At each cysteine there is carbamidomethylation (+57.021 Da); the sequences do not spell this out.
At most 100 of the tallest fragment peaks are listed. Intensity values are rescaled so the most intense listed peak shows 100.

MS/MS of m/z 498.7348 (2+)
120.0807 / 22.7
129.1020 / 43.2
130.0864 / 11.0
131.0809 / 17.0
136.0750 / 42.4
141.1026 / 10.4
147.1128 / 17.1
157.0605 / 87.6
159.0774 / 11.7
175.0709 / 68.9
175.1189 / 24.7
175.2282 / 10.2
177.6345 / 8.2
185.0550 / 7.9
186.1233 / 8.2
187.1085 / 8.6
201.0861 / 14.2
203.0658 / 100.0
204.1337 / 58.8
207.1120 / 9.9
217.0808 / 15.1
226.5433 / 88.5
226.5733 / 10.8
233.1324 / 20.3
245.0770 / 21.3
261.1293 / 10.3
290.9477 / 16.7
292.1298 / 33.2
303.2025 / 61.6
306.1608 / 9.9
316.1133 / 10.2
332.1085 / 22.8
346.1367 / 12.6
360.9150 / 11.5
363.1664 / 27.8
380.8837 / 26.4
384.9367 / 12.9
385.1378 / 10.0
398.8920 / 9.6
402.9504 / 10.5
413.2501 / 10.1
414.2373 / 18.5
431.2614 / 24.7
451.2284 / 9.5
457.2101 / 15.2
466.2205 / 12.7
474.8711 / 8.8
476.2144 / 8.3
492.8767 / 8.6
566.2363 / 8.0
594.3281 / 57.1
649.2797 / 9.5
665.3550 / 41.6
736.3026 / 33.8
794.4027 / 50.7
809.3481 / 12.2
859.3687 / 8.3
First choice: SDEAYQVGK (very strong, 99%)
Mods: none | Molecular formula: C42H65N11O17 | Calculated monoisotopic mass: 995.4560 Da | Error: -0.9 ppm | Protein: Pyruvate carboxylase (FOMPIDRAFT_1023509, S8FHS0) | Neutral mass: 995.455 Da
Assigned peaks:
y1-H2O 129.10
y1-NH3 130.09
imm(Y) 136.08
y1 147.11
a2 175.07
b2-H2O 185.06
y2-H2O 186.12
y2-NH3 187.11
int(EA) 201.09
b2 203.07
y2 204.13
int(DE-CO) 217.08
int(DE) 245.08
int(YQ) 292.13
y3 303.20
int(DEA) 316.11
b3 332.11
int(AYQ) 363.17
b4-H2O 385.14
y4-H2O 413.25
y4-NH3 414.24
y4 431.26
y5 594.33
y6 665.36
y7 794.40

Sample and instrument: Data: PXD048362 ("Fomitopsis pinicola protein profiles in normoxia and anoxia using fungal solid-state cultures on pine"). The sample under study is from Fomitopsis pinicola. The digest was prepared with trypsin. The instrument was Orbitrap Exploris 480.